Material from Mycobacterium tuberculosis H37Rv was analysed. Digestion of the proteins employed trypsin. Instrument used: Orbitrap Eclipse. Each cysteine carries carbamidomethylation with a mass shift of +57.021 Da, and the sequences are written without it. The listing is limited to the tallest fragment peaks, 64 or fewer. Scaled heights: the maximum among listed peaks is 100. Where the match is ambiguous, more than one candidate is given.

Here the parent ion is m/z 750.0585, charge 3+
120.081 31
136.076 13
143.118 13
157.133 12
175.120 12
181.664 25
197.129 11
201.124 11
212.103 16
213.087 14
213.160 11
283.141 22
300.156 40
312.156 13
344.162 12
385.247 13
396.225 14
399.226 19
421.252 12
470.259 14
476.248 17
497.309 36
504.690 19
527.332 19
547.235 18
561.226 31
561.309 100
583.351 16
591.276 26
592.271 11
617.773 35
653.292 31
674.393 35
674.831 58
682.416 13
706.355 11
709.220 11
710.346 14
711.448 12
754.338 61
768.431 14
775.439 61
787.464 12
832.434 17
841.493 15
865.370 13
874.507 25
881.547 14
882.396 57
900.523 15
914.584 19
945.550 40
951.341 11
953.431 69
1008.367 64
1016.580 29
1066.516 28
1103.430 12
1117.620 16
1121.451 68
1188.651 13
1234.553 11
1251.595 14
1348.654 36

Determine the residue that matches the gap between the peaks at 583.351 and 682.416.
Difference 99.065, in line with valine (V) (residue mass 99.068).

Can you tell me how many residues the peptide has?
The peptide has 22 residues.

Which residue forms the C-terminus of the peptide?
R = arginine.

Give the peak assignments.
175.12 y1, 476.25 y4, 591.28 y5, 754.34 y6, 882.40 y7, 953.43 y8, 1066.52 y9, 1251.60 y12, 1348.65 y13, 674.83 y13(2+), 710.35 y14(2+), 300.16 b3, 583.35 b6, 682.42 b7, 900.52 b9, 865.37 y7-17, 157.13 a2, 212.10 PGG internal, 283.14 APGG internal, 396.23 PGGAL internal, 399.23 ADLV internal, 120.08 F immonium, 136.08 Y immonium

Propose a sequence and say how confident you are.
LADLVAVFAPGGALAQYDETAR, near certain, 98%

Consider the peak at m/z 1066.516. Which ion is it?
m/z 1066.516 represents y9, namely the last 9 residues (LAQYDETAR), charge 1+.

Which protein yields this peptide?
ABC-type quaternary amine transporter (proV, O69724), residues 202 to 223.